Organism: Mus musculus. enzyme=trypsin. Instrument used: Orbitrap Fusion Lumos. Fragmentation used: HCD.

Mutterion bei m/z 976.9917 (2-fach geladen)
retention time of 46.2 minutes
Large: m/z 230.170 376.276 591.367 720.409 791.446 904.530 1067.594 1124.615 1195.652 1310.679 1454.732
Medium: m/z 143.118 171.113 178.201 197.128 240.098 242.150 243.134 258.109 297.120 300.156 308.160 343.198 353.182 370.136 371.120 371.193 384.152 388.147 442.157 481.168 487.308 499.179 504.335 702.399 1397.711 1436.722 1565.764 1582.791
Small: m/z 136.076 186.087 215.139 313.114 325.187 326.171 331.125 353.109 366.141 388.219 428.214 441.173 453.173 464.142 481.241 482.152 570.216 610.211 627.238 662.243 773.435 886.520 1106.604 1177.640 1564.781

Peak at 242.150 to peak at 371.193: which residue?
Gap: 129.043 | Match: glutamate (E) | Residue mass: 129.043

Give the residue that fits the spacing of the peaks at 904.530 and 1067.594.
Here the gap is 163.064, a match for tyrosine (Y) with its residue mass of 163.063.

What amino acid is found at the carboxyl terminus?
It is lysine (K).

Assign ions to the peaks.
Imm-Y	136.076
int GL-CO	143.118
int GL	171.113
int QG	186.087
int LE-CO	215.139
cleaved tag	230.170
int EQ-H2O	240.098
b_3	242.150
int LE	243.134
int EQ	258.109
int GLE	300.156
int GSDA	331.125
a_4	343.198
b_4-H2O	353.182
b_4	371.193
y_1	376.276
int QGSD	388.147
int GLEQ	428.214
b_5-H2O	481.241
y_2-NH3	487.308
y_2	504.335
y_3	591.367
y_4-H2O	702.399
y_4	720.409
y_5-H2O	773.435
y_5	791.446
y_6-H2O	886.520
y_6	904.530
y_7	1067.594
y_8-H2O	1106.604
y_8	1124.615
y_9-H2O	1177.640
y_9	1195.652
y_10	1310.679
y_11	1397.711
y_12-H2O	1436.722
y_12	1454.732
y_13-H2O	1564.781
y_13-NH3	1565.764
y_13	1582.791

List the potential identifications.
AGLEQGSDAGYLAESQK[+229.1629]
Confidence: very high, 99%
Other possibilities: none

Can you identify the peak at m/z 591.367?
Peak at m/z 591.367, assigned y_3: the last 3 residues (SQK), charge 1+.

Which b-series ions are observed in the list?
b3 and b4.

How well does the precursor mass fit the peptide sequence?
The calculated m/z is 976.9918, so the error is -0.1 ppm.